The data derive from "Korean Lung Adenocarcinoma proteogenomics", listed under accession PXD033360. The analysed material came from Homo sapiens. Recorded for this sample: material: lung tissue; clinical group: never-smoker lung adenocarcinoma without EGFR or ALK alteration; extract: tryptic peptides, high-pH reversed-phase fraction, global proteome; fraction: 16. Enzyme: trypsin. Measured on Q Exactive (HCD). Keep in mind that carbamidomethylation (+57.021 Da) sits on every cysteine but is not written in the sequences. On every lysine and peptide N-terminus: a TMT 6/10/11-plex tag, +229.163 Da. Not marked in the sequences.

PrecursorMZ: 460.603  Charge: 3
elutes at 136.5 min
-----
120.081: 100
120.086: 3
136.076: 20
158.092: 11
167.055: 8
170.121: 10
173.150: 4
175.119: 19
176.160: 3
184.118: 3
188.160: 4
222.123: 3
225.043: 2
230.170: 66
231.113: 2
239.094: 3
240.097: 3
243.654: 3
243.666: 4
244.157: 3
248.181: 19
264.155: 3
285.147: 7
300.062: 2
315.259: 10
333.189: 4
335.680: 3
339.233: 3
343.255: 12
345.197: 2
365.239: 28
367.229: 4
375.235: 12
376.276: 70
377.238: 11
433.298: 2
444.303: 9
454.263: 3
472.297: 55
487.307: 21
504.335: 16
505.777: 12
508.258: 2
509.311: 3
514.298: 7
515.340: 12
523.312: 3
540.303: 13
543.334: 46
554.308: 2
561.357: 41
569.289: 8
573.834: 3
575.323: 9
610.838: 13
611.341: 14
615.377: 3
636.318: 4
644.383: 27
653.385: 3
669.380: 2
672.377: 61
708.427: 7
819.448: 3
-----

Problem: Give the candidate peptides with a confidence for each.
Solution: LEAEFGQK [99%]

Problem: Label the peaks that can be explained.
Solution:
- imm. F, 120.081
- whole tag, 230.170
- y2-NH3++, 244.157
- a1+, 315.259
- b1+, 343.255
- y1+, 376.276
- a2+, 444.303
- b2+, 472.297
- y2-NH3+, 487.307
- y2+, 504.335
- a3+, 515.340
- b3+, 543.334
- y3+, 561.357
- a4+, 644.383
- b4+, 672.377
- y4+, 708.427
- b5+, 819.448

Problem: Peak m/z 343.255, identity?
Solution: The peak at m/z 343.255 comes from b1+, that is, the first residue (L), charge 1+.

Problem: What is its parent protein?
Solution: Selenocysteine lyase (SCLY, Q96I15), residues 334 to 341.

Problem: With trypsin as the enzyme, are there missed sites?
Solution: No, none.